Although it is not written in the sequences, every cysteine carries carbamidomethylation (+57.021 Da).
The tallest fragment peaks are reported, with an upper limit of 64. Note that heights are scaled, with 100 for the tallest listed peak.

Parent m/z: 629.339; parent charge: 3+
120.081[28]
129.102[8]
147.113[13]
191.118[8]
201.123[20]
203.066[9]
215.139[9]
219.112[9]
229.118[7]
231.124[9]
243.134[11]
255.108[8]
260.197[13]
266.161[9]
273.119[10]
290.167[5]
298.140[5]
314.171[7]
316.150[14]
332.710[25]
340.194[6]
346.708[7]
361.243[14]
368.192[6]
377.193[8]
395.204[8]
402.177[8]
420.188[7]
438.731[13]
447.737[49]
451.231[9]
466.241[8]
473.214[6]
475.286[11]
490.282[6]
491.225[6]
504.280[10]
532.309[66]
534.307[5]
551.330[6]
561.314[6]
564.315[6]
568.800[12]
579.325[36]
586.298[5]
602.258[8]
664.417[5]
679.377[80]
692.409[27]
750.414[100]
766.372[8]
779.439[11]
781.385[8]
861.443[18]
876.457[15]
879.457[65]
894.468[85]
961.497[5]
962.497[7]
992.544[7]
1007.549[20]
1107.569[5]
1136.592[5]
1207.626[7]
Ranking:
* KHEALLSDLEAFGNTIK (confidence 0.99)
PTMs: none
Molecular formula: C84H136N22O27
Monoisotopic mass: 1884.9945 Da
Matched intensity: 89%
Bond coverage: 15 of 16
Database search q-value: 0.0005
Matched peaks:
immonium F: 120.08
y1-H2O: 129.10
y1: 147.11
internal AF-CO: 191.12
internal LS: 201.12
internal SD: 203.07
internal TI: 215.14
internal AF: 219.11
internal DL: 229.12
internal LE: 243.13
internal GNT-H2O: 255.11
y2: 260.20
b2: 266.16
internal GNT: 273.12
b5++: 290.17
internal LSD-H2O: 298.14
internal EAL: 314.17
internal LSD: 316.15
y6++: 340.19
b6++: 346.71
y3: 361.24
b3-H2O: 377.19
b3: 395.20
internal FGNT: 420.19
b8-H2O++: 438.73
b8++: 447.74
internal HEAL: 451.23
b4: 466.24
y4: 475.29
b9++: 504.28
y5: 532.31
a5: 551.33
b5-H2O: 561.31
b10++: 568.80
b5: 579.33
a6: 664.42
y6: 679.38
b6: 692.41
y7: 750.41
b7: 779.44
y8-H2O: 861.44
b8-H2O: 876.46
y8: 879.46
b8: 894.47
y9: 992.54
b9: 1007.55
y10: 1107.57
b10: 1136.59
b11: 1207.63

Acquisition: The digestion used trypsin. Analysis was carried out on Orbitrap Fusion.